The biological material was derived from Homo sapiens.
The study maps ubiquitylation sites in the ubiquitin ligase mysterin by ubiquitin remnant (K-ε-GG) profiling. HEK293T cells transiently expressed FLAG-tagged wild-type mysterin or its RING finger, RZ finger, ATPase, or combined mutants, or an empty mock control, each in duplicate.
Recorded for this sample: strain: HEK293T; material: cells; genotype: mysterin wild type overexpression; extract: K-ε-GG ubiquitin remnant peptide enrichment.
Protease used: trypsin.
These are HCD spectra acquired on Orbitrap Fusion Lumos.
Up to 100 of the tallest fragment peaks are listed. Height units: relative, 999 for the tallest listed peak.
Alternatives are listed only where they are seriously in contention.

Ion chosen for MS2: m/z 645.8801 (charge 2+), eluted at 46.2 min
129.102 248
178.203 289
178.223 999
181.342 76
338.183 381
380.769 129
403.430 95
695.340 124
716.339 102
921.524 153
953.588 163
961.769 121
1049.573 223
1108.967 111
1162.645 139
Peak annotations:
  338.183 y2
  695.340 y4
  921.524 y6
  1049.573 y7
  1162.645 y8
  953.588 b7
Rank 1: KLQLIK(gg)DYR (confidence 99%)
Mods: a diglycine remnant of ubiquitin on K6 | Chemical formula: C58H99N17O16 | Precursor error: +0.1 ppm | Measured neutral mass: 1289.746 Da | Residues the ladder does not order: K6-D7, Y8-R9